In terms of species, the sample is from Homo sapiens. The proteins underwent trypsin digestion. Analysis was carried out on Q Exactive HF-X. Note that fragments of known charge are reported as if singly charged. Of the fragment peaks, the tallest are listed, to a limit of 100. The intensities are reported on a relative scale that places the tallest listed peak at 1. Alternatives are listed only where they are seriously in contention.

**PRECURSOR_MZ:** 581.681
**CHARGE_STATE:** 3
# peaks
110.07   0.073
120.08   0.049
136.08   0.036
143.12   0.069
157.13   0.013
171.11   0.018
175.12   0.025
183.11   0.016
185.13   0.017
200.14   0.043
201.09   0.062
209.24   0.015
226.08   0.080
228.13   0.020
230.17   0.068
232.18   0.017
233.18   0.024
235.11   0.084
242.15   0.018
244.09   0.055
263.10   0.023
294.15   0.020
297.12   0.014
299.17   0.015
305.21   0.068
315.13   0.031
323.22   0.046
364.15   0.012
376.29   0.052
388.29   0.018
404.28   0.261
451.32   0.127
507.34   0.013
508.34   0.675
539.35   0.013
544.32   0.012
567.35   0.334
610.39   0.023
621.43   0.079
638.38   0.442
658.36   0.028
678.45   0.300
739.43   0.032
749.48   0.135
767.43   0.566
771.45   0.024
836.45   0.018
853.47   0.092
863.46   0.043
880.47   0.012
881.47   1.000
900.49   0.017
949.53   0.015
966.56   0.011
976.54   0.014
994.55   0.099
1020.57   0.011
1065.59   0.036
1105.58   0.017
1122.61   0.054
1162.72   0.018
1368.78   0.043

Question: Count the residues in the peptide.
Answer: The peptide has 11 residues.

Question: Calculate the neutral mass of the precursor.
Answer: (m/z − 1.00728) × 3 = 1742.021 Da.

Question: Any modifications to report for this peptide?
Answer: Reportable modification: yes; a TMTpro tag on the N-terminus and a TMTpro tag on K11.

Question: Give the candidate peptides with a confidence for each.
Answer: [TMTpro]-VYAENIAGIGK[TMTpro] (confident, 99%)

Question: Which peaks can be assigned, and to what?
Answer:
imm Y: 136.08
GI-CO internal: 143.12
IA-CO internal: 157.13
GI internal: 171.11
IA internal: 185.13
NI-CO internal: 200.14
AE internal: 201.09
EN-H2O internal: 226.08
NI internal: 228.13
YA internal: 235.11
IAG internal: 242.15
EN internal: 244.09
AEN-H2O internal: 297.12
NIA internal: 299.17
intact tag: 305.21
AEN internal: 315.13
YAE internal: 364.15
a1: 376.29
b1: 404.28
y1: 451.32
y2: 508.34
a2: 539.35
y8-H2O 2+: 544.32
b2: 567.35
a3: 610.39
y3: 621.43
b3: 638.38
y4: 678.45
a4: 739.43
y5: 749.48
b4: 767.43
a5: 853.47
b5-H2O: 863.46
b5: 881.47
a6: 966.56
b6-H2O: 976.54
b6: 994.55
b7: 1065.59
b8-NH3: 1105.58
b8: 1122.61

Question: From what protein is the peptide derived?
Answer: Titin (TTN, Q8WZ42), residues 26588 to 26598.

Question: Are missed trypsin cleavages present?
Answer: None.

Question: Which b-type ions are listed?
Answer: b1, b2, b3, b4, b5, b6, b7 and b8.